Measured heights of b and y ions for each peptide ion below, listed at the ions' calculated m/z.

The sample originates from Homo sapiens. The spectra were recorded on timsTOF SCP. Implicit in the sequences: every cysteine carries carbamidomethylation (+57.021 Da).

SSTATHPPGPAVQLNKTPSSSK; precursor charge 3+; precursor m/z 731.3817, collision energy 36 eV
1586.828  6 b16
1231.607  66 b13
1103.548  23 b12
1089.590  27 y10
1004.480  36 b11
961.531  28 y9
959.013  68 y19^2
872.971  92 y17^2
848.447  37 y8
844.442  56 b17^2
836.390  28 b9
804.441  66 y16^2
734.404  81 y7
616.307  99 b13^2
606.309  54 y6
594.833  43 y11^2
585.263  70 b6
552.278  66 b12^2
545.299  100 y10^2
505.262  46 y5
448.204  50 b5
321.177  61 y3
234.145  65 y2

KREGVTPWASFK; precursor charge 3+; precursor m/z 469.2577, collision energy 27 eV
836.430  34 y7
735.382  51 y6
671.383  54 b6
639.336  33 y11^2
638.330  44 y5
570.336  23 b5
471.267  27 b4
452.250  39 y4
414.246  50 b3
381.213  56 y3
368.195  100 y6^2

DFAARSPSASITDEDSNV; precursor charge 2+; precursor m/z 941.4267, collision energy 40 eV
1650.724  61 b16
1319.623  44 b13
1234.543  37 y12
1204.596  31 b12
1103.548  100 b11
990.464  40 b10
979.421  39 y9
903.432  44 b9
892.389  33 y8
832.395  75 b8
779.305  45 y7
745.363  24 b7
678.258  6 y6
648.310  67 b6
563.231  54 y5
561.278  71 b5
434.188  69 y4
405.177  80 b4
334.140  77 b3
319.161  52 y3
263.103  59 b2

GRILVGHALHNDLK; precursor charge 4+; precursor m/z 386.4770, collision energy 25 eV
810.447  53 y7
626.326  98 y5
596.388  66 b6
539.366  73 b5
502.767  63 y9^2
489.267  42 y4
440.298  75 b4
367.227  100 b7^2
327.214  84 b3

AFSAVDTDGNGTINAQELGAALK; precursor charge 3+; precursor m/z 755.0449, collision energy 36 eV
1136.485  28 b12
1127.642  26 y11
1035.438  44 b11
1023.011  56 y21^2
1014.558  54 y10
979.495  33 y20^2
978.416  52 b10
943.976  50 y19^2
900.515  38 y9
894.442  57 y18^2
864.373  32 b9
836.929  33 y17^2
829.478  62 y8
807.352  18 b8
786.405  74 y16^2
701.419  37 y7
692.325  28 b7
591.277  44 b6
572.377  31 y6
564.325  63 y11^2
507.783  38 y10^2
476.250  50 b5
459.293  100 y5
450.761  79 y9^2
415.243  52 y8^2
402.271  35 y4
377.182  62 b4
331.234  88 y3
306.145  54 b3
260.197  53 y2

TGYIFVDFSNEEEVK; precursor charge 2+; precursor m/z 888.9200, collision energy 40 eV
1342.616  48 y11
1195.548  35 y10
1096.479  31 y9
981.452  48 y8
943.456  14 b8
834.384  34 y7
796.388  11 b7
747.352  54 y6
681.361  60 b6
633.309  19 y5
582.292  65 b5
504.266  51 y4
435.224  58 b4
375.224  10 y3
322.140  100 b3
246.181  53 y2